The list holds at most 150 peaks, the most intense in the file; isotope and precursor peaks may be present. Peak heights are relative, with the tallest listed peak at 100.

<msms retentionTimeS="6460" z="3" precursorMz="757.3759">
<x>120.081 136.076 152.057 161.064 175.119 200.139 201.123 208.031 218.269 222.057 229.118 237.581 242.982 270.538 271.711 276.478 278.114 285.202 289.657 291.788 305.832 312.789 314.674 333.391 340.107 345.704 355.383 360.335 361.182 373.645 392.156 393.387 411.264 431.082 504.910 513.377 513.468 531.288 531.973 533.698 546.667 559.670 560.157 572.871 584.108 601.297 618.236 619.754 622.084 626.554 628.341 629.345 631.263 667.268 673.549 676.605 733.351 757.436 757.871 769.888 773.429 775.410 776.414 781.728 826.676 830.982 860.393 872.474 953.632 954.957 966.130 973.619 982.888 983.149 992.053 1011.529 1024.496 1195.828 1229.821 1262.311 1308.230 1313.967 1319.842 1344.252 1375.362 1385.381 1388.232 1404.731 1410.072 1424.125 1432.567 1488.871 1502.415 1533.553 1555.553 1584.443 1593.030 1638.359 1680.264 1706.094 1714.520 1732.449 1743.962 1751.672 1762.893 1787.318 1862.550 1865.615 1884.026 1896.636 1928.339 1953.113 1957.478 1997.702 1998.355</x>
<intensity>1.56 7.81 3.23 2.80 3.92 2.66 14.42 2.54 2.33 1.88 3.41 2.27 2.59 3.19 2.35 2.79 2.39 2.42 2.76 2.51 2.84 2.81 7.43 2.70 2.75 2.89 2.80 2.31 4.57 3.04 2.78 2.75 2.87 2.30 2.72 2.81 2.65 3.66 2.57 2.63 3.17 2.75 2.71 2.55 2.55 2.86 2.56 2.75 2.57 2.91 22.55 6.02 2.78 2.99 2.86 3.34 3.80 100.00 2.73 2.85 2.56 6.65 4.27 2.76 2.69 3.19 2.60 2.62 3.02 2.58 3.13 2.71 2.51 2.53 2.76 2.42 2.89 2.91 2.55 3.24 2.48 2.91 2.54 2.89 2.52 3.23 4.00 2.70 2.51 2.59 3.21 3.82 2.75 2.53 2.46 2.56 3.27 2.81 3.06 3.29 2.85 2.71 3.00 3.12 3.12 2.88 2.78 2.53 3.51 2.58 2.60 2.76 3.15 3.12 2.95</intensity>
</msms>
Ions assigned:
imm. F 120.081
imm. Y 136.076
y1 175.119
a2 201.123
b2 229.118
y6²⁺ 314.674
y3 361.182
int. YNN 392.156
y5 531.288
y6 628.341
y6 M+1 629.345
b6 733.351
y7 775.410
y7 M+1 776.414
Candidates, best first:
1. DLYNNIVLSGGTTM[+15.9949]FPGIADR - 90%
Modified residues: oxidation on M14
Chemical formula: C99H156N26O33S
Share of listed intensity explained: 20%
Cleavages seen: 7 of 20

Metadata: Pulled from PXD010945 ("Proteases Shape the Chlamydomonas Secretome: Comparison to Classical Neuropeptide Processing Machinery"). Species: Chlamydomonas reinhardtii. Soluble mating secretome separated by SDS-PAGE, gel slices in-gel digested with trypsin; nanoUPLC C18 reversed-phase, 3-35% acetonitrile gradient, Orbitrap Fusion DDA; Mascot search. Sample conditions: material: soluble secretome of mating gametes; extract: SDS-PAGE gel slice, tryptic digest. Cleavage enzyme: trypsin. The instrument was Orbitrap Fusion.